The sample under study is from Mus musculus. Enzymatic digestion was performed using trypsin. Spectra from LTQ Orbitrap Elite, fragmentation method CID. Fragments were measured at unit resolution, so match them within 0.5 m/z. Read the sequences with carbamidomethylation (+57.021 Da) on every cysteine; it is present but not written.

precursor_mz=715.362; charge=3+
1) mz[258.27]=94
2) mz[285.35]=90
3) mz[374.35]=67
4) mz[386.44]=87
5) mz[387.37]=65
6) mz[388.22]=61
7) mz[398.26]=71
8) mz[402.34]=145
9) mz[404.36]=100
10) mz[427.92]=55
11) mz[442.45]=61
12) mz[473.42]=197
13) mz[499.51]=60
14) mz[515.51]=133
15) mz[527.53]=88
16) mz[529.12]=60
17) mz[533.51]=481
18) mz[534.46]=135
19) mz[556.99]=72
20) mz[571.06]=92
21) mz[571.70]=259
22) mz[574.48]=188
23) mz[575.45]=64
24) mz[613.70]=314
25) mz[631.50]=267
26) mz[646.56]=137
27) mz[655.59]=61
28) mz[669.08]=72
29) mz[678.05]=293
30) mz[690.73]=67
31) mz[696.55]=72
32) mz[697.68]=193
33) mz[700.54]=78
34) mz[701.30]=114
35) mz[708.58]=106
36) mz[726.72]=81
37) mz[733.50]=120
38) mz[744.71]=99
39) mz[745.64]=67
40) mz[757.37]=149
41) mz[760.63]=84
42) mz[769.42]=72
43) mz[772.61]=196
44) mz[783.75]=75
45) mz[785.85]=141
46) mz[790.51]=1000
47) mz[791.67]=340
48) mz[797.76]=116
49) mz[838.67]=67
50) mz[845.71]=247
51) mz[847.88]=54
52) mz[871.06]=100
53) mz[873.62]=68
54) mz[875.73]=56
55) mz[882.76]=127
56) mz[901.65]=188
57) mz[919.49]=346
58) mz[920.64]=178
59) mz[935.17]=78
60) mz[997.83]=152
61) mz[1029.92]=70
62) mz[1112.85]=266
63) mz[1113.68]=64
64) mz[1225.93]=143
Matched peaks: 404.36 -> y3, 533.51 -> y4, 646.56 -> y5, 733.50 -> y6, 790.51 -> y7, 919.49 -> y8, 574.48 -> y10 2+, 285.35 -> b2, 527.53 -> b4, 655.59 -> b5, 783.75 -> b6, 882.76 -> b7, 997.83 -> b8, 1112.85 -> b9, 556.99 -> b9 2+, 1225.93 -> b10, 613.70 -> b10 2+, 678.05 -> b11 2+, 871.06 -> b15 2+, 935.17 -> b16 2+, 386.44 -> y3-H2O, 515.51 -> y4-H2O, 772.61 -> y7-H2O, 901.65 -> y8-H2O, 669.08 -> b11-H2O 2+, 697.68 -> b12-H2O 2+, 797.76 -> b14-H2O 2+, 534.46 -> y4 isotope, 791.67 -> y7 isotope, 920.64 -> y8 isotope, 1113.68 -> b9 isotope
Best hit: [Carbamyl]-IKLEQQVDDLEGSLEQEK - favoured, 70% or IK[Carbamyl]LEQQVDDLEGSLEQEK - outside chance, 15%
Same sequence; the site is what is uncertain.
Precursor neutral mass: 2143.064 Da